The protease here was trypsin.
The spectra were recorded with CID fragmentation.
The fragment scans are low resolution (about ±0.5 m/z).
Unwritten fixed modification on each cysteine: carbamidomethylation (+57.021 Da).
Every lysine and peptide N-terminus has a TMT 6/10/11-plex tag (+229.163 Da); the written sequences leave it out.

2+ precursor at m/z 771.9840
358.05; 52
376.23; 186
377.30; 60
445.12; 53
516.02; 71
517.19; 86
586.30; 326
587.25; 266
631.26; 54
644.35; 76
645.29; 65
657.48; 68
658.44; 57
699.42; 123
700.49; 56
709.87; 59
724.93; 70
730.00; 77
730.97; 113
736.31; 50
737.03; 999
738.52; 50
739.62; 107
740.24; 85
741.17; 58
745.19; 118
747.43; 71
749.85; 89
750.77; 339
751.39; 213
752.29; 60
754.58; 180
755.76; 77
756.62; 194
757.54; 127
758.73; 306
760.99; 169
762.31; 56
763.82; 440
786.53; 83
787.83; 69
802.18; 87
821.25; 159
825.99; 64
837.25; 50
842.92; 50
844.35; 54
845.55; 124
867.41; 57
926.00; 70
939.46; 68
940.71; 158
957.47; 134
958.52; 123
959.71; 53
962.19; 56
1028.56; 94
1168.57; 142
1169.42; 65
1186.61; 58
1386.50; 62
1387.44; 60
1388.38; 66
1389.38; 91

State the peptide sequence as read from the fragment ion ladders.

With a charge of 2+, the precursor at m/z 771.9840 amounts to 1541.953 Da as a neutral molecule.

The y-ion series, read from the C-terminus, with a start of 19.018 (water plus a proton):
y1 376.23: +357.21 = K(+229.16)
y3 586.30: +210.07 = a gap, perhaps L/I + P
y4 699.42: +113.12 = L/I
y5 786.53: +87.11 = S
Gap from the last y ion to MH+: 756.43 = unidentified residues

b series read N-terminus first; origin at a proton (1.007):
b2 445.12: +444.11 = a gap, perhaps N + T, or Q + S, after taking off the terminal +229.16
b4 587.25: +142.13 = maybe A + A
b5 644.35: +57.10 = G
b7 844.35: +200.00 = a gap, perhaps A + E, or L/I + S, or T + V
b8 957.47: +113.12 = L/I
Subtracting water and the last b ion from MH+: 567.48 = unidentified residues

Joining the ladders at b 644.35 and y 786.53: 113.09 = L/I

Reading, N- to C-terminus: [444.11][142.13]GLSL[210.07]K (unresolved stretches are given as masses). L is written for L/I.

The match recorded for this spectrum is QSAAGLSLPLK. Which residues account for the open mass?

444.11 Da is [+229.1629]-QS, whose residues add up to 444.254.
142.13 Da is AA, whose residues add up to 142.074.
210.07 Da is PL, whose residues add up to 210.137.
Whole peptide: calculated 1541.955 Da, measured 1541.953.

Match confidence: firm, 99%
Annotated peaks:
763.82: p-17^2
586.30: y3
587.25: b4
376.23: y1
1168.57: y10-17
957.47: b8
699.42: y4
786.53: y5
644.35: b5
1169.42: y10-17+i
377.30: y1+i
700.49: y4+i
844.35: b7
445.12: b2